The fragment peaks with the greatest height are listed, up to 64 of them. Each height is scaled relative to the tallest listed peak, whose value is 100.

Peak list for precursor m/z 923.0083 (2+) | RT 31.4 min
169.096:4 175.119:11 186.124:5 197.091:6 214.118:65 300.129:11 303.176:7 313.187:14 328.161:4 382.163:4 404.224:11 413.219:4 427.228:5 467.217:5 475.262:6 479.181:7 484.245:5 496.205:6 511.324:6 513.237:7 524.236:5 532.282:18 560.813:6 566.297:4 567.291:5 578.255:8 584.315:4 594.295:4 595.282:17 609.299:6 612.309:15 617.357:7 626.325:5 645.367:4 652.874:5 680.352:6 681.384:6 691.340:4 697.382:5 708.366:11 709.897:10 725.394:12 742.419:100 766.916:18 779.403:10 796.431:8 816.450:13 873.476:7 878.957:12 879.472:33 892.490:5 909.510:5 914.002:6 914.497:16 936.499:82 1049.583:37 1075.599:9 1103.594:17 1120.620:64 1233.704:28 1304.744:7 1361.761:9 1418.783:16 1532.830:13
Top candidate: VNVNGGAIAIGHPLGATGAR
Estimated confidence: 0.99
Molecular formula: C79H133N27O24
Monoisotopic mass: 1844.0017 Da
Precursor error: +0.2 ppm
Share of listed intensity explained: 88%
Bond coverage: 18 of 19
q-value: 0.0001
Observed mass: 1844.002 Da
Fragment matches:
  175.119 y1
  186.124 a2
  197.091 b2-NH3
  214.118 b2
  300.129 int. NGGA
  303.176 y3
  313.187 b3
  328.161 int. NVN
  404.224 y4
  427.228 b4
  475.262 y5
  532.282 y6
  560.813 y12++
  584.315 a7
  594.295 b7-H2O
  595.282 b7-NH3
  612.309 b7
  617.357 y13++
  645.367 y7
  652.874 y14++
  681.384 y15++
  708.366 b8-NH3
  709.897 y16++
  725.394 b8
  742.419 y8
  766.916 y17++
  779.403 b9-NH3
  796.431 b9
  816.450 y18++
  873.476 y19++
  879.472 y9
  892.490 b10-NH3
  909.510 b10
  914.002 prec-H2O++
  914.497 prec-NH3++
  936.499 y10
  1049.583 y11
  1075.599 a12
  1103.594 b12
  1120.620 y12
  1233.704 y13
  1304.744 y14
  1361.761 y15
  1418.783 y16
  1532.830 y17

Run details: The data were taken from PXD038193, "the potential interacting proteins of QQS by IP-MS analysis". The sample comes from Arabidopsis thaliana. Sample details: material: anthers; time: flower stage 12-15; genotype: QQS overexpression (35S:QQS-Flag); extract: anti-FLAG immunoprecipitation. Enzymatic digestion was performed using trypsin. The fragmentation method was HCD, and the measurements were made on LTQ.